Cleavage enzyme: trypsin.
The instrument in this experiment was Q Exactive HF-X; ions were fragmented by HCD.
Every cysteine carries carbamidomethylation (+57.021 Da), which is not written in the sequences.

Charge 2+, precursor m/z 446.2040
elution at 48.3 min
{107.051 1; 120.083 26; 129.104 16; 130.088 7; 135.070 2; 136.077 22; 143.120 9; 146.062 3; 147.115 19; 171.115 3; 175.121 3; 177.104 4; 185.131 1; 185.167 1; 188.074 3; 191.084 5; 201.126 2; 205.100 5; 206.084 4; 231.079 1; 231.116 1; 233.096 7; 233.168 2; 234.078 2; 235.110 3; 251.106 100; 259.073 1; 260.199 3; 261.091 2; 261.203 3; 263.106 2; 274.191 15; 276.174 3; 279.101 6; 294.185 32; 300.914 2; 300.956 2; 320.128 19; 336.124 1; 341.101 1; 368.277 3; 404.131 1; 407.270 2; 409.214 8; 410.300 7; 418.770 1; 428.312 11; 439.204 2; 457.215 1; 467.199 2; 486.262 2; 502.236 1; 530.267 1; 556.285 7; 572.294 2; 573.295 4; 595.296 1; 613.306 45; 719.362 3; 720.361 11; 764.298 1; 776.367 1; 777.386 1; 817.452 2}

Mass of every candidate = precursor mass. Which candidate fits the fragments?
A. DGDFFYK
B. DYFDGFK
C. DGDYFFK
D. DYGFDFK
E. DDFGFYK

DYGFDFK, option D. Matched b and y ions by option: 2 for A, 5 for B, 3 for C, 8 for D and 2 for E.

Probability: 99%
Peaks accounted for: 251.106 (a2), 613.306 (y5), 294.185 (y2), 120.083 (immonium F), 136.077 (immonium Y), 320.128 (internal GFD), 147.115 (y1), 129.104 (y1-H2O), 409.214 (y3), 556.285 (y4), 130.088 (y1-NH3), 279.101 (b2), 205.100 (internal GF), 177.104 (internal GF-CO), 235.110 (internal FD-CO), 276.174 (y2-H2O), 263.106 (internal FD), 261.091 (b2-H2O), 467.199 (internal GFDF), 595.296 (y5-H2O), 336.124 (b3), 776.367 (y6)